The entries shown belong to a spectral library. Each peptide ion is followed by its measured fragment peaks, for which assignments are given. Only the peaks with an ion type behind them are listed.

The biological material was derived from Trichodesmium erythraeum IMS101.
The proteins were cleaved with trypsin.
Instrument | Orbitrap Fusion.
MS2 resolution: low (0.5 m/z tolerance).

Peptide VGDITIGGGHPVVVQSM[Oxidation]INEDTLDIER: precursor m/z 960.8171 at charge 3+
175.2	35 = y1
272.1	74 = b3
357.2	61 = a4 or b8++
385.2	28 = b4
417.2	51 = y3
468.2	38 = b5-H2O
532.3	28 = y4
581.2	24 = b6-H2O
645.3	24 = y5
746.4	88 = y6
747.4	24 = y6 13C
843.4	25 = y7-H2O
861.4	66 = y7
907.4	32 = b10
990.5	36 = y8
1087.5	35 = y9-NH3
1103.4	33 = b12
1104.4	100 = y9
1105.5	83 = y9 13C
1202.7	35 = b13
1217.5	54 = y10
Reliability: high, 99%

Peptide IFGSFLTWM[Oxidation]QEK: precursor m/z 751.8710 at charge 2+
147.0	9 = y1
159.0	11 = imm(W)
233.1	100 = a2
258.1	11 = y2-H2O
261.1	37 = b2
276.2	19 = y2
318.2	10 = b3
386.1	18 = y3-H2O
387.2	26 = b4-H2O or y3-NH3
404.2	15 = y3
405.2	20 = b4
534.2	14 = b5-H2O or y4-NH3
551.2	36 = y4
552.2	21 = b5
737.3	28 = y5
838.4	30 = y6
951.4	17 = y7
952.5	21 = b8
1098.5	11 = y8
1242.5	23 = y10
1243.5	21 = y10 13C
Reliability: high, 99%